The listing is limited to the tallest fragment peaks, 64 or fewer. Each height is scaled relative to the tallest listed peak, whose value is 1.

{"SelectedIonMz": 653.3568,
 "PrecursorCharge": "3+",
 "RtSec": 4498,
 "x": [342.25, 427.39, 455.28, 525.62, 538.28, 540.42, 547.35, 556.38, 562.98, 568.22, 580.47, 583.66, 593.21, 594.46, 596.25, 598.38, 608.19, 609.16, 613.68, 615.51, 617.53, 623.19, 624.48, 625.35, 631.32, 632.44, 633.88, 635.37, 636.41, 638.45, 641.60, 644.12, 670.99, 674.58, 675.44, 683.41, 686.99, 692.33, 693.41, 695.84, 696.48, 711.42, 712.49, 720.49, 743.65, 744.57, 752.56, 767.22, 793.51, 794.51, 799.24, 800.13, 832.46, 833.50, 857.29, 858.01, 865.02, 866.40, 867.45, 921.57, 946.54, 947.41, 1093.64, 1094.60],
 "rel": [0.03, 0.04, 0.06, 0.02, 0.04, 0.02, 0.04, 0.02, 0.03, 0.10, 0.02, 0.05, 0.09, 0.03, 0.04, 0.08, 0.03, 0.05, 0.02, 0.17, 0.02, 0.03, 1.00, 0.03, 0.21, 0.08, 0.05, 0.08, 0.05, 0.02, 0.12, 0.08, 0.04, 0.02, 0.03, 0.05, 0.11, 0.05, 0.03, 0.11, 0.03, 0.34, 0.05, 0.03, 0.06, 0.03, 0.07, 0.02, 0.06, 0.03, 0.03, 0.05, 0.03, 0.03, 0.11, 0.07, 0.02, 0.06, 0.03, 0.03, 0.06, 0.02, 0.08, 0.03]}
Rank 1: LIDILE(+14.02)PTQQTVDALM(+15.99)K
Conf.: 90%
Mods: methylation on E6 and oxidation on M16 | Elemental formula: C86H148N20O29S | Theoretical neutral mass: 1957.0442 Da | Error: +2.2 ppm | Matched intensity: 51% | Bond coverage: 8 of 16 | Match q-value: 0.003 | Measured neutral mass: 1957.049 Da
Assignments:
b3+ 342.25
b5+ 568.22
y5+ 593.21
y11-H2O++ 615.51
y11++ 624.48
y12-H2O++ 686.99
y6+ 692.33
y12++ 695.84
b6+ 711.42
b6+ isotope 712.49
y13++ 752.56
y7+ 793.51
y7+ isotope 794.51
y15-H2O++ 857.29
y8+ 921.57

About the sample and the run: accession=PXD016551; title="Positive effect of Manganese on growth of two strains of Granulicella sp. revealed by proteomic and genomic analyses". In terms of species, the sample is from Granulicella sp. Conditions of this sample: strain: 5B5; genome: CP046444; material: cells (cytosolic protein extract); time: day 4 of growth; medium: PSYL5 medium. enzyme=trypsin. Instrument and fragmentation method: LTQ Orbitrap Velos, CID. Low-resolution MS/MS; allow 0.5 m/z on fragment masses.